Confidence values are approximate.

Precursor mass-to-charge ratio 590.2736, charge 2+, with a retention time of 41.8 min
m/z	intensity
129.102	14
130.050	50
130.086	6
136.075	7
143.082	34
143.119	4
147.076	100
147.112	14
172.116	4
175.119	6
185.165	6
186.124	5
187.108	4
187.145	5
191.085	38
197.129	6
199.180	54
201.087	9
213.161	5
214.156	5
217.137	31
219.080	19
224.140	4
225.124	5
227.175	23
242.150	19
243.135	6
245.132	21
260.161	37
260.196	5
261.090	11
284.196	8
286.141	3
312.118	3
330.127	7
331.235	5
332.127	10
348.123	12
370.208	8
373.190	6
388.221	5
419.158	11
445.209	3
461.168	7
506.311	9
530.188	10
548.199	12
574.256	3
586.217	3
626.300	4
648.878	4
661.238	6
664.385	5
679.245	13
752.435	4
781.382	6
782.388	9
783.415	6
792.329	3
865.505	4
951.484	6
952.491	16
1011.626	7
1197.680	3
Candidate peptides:
  SMEAEMIQLQ (confidence 99%)
Bonds covered: 8 of 9
Species: Homo sapiens
Measured neutral mass: 1178.533 Da
Specificity: one end was not made by the enzyme
Assignments: 130.050: y1-NH3 | 147.076: y1 | 191.085: a2 | 201.087: int EA | 217.137: int MI-CO | 219.080: b2 | 242.150: y2-H2O | 243.135: y2-NH3 | 245.132: int MI | 260.161: y2 | 261.090: int ME | 332.127: int MEA | 348.123: b3 | 370.208: y3-H2O | 373.190: int MIQ | 388.221: y3 | 419.158: b4 | 445.209: int AEMI | 461.168: int MEAE | 530.188: b5-H2O | 548.199: b5 | 661.238: b6-H2O | 679.245: b6 | 792.329: b7

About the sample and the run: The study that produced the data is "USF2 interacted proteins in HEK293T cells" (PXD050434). Sample from Homo sapiens. Recorded for this sample: strain: HEK293T; material: cells; genotype: overexpression of GFP-USF2; treatment: GFP-Trap pull-down (bait GFP-USF2); extract: GFP-Trap eluate. Protease: trypsin. Spectra were recorded on Orbitrap Exploris 240 using HCD fragmentation.